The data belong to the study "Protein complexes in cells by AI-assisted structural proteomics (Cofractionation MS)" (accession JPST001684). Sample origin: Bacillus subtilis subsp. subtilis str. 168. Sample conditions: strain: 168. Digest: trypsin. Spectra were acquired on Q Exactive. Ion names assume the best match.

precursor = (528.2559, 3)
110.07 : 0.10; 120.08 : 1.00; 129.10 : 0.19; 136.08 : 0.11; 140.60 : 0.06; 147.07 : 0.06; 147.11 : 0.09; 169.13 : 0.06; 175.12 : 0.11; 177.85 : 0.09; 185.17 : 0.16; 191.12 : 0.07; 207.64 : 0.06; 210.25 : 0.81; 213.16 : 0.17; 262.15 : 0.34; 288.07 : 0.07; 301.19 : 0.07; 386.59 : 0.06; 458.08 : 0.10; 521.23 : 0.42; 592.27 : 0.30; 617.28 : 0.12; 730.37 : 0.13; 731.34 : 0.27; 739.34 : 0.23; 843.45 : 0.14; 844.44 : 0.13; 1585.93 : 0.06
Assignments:
  175.12 y1
  262.15 y2
  521.23 y5
  592.27 y6
  739.34 y7
  731.34 b7
  120.08 imm. F
Matches:
  GGKMEDIIFAGSDSR - 90%
Chemical formula: C66H107N19O24S; Theoretical neutral mass: 1581.7457 Da; Matched intensity: 48%; Cleavages seen: 6 of 14; Species: Bacillus subtilis; Observed mass: 1581.746 Da